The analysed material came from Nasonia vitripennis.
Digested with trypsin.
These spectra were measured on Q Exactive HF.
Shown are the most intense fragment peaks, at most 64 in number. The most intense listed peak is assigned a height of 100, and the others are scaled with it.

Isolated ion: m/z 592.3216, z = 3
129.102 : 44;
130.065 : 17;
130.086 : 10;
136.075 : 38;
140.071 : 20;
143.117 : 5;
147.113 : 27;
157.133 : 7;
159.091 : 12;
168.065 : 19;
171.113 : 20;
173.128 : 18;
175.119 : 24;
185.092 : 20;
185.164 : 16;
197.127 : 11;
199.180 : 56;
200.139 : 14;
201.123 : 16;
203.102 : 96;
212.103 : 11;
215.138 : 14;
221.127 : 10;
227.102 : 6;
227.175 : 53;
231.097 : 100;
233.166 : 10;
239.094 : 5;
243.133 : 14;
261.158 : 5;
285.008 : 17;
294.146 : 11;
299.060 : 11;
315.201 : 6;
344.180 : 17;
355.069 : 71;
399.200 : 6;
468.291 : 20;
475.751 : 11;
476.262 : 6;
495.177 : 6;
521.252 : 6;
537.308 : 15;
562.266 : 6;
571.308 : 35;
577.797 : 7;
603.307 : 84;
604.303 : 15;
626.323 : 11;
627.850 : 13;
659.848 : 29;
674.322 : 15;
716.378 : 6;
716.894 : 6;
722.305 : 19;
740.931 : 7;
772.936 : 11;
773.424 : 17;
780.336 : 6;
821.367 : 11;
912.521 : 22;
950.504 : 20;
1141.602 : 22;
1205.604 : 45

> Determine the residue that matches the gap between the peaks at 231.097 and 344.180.
The gap comes to 113.083. The residue that fits is leucine or isoleucine (L/I), residue mass 113.084.

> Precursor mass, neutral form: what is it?
The expression (m/z − 1.00728) × 3 evaluates to 1773.943 Da.

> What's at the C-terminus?
K = lysine.

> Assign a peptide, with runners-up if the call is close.
TEIILPSLKELDEM(ox)K
Reliability: 99%

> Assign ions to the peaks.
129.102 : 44 y1-18;
130.065 : 17 unknown;
130.086 : 10 y1-17;
136.075 : 38 unknown;
140.071 : 20 unknown;
143.117 : 5 unknown;
147.113 : 27 y1;
157.133 : 7 unknown;
159.091 : 12 unknown;
168.065 : 19 unknown;
171.113 : 20 unknown;
173.128 : 18 unknown;
175.119 : 24 unknown;
185.092 : 20 unknown;
185.164 : 16 unknown;
197.127 : 11 unknown;
199.180 : 56 unknown;
200.139 : 14 unknown;
201.123 : 16 unknown;
203.102 : 96 a2;
212.103 : 11 y3^2;
215.138 : 14 unknown;
221.127 : 10 unknown;
227.102 : 6 unknown;
227.175 : 53 unknown;
231.097 : 100 b2;
233.166 : 10 unknown;
239.094 : 5 unknown;
243.133 : 14 unknown;
261.158 : 5 unknown;
285.008 : 17 unknown;
294.146 : 11 y2;
299.060 : 11 unknown;
315.201 : 6 unknown;
344.180 : 17 b3;
355.069 : 71 unknown;
399.200 : 6 unknown;
468.291 : 20 unknown;
475.751 : 11 unknown;
476.262 : 6 unknown;
495.177 : 6 unknown;
521.252 : 6 unknown;
537.308 : 15 unknown;
562.266 : 6 unknown;
571.308 : 35 y10-64^2;
577.797 : 7 unknown;
603.307 : 84 y10^2;
604.303 : 15 unknown;
626.323 : 11 unknown;
627.850 : 13 y11-64^2;
659.848 : 29 y11^2;
674.322 : 15 unknown;
716.378 : 6 y12^2;
716.894 : 6 unknown;
722.305 : 19 unknown;
740.931 : 7 y13-64^2;
772.936 : 11 y13^2;
773.424 : 17 unknown;
780.336 : 6 y6;
821.367 : 11 unknown;
912.521 : 22 unknown;
950.504 : 20 unknown;
1141.602 : 22 y10-64;
1205.604 : 45 y10

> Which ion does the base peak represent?
mz=231.097; ion=b2; description=the first 2 residues (TE), charge 1+

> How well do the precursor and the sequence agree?
Theoretical m/z 592.3217; mass error -0.2 ppm.

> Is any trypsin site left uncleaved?
The count is 1, after K9.